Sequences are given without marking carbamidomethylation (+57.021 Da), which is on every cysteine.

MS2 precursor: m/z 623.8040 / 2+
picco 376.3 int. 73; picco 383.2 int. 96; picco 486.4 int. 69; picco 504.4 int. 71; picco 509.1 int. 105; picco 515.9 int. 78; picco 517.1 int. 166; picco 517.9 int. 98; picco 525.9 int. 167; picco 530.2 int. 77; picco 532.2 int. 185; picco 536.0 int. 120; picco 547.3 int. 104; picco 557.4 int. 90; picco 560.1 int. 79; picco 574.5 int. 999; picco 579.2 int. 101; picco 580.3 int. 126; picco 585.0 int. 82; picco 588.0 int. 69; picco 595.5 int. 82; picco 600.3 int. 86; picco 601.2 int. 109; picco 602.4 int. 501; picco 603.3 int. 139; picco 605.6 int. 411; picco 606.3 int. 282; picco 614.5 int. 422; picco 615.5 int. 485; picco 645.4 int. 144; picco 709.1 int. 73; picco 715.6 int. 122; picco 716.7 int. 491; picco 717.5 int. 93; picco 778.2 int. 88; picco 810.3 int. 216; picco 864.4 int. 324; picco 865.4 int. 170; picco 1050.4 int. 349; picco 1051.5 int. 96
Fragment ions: none made
Putative peptide: no peptide assigned

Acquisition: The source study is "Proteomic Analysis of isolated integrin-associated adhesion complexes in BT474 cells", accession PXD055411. Sampled organism(s): Homo sapiens. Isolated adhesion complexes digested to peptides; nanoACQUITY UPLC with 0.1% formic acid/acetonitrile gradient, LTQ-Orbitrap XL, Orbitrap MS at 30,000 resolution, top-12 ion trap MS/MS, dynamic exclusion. Recorded for this sample: strain: BT474; material: isolated integrin-associated adhesion complexes. Fragment m/z values are accurate only to about 0.5.